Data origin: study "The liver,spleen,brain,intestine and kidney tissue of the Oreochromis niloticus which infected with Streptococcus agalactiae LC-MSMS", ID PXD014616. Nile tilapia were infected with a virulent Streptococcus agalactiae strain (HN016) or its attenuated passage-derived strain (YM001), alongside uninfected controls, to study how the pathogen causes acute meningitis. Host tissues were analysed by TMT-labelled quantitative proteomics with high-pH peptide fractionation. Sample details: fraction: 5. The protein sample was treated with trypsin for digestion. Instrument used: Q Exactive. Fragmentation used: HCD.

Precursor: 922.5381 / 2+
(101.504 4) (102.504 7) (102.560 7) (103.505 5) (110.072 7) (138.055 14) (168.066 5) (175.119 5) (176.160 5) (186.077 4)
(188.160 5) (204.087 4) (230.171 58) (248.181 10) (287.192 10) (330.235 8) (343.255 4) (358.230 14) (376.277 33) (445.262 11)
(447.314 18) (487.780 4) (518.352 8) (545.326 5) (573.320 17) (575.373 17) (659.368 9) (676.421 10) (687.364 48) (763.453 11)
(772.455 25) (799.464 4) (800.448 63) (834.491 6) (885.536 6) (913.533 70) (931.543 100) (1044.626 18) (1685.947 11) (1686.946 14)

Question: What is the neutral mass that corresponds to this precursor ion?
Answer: It comes to 1843.062 Da, via (m/z − 1.00728) × 2.

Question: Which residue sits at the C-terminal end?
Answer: Residue: lysine (K).

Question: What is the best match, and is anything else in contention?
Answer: [TMT6plex]-GASQNIIPASTGAAK[TMT6plex]
Confidence in the match: very strong

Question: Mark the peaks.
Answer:
230.171 whole tag
287.192 b1
330.235 a2
358.230 b2
376.277 y1
445.262 b3
447.314 y2
518.352 y3
545.326 a4
573.320 b4
575.373 y4
659.368 a5
676.421 y5
687.364 b5
763.453 y6
772.455 a6
800.448 b6
834.491 y7
885.536 a7
913.533 b7
931.543 y8
1044.626 y9

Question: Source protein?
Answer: glyceraldehyde-3-phosphate dehydrogenase (phosphorylating) (GAPDH, A0AA51N416), residues 91 to 105.

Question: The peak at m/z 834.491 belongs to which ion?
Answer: Identity of m/z 834.491: y7 - the last 7 residues (ASTGAAK), charge 1+.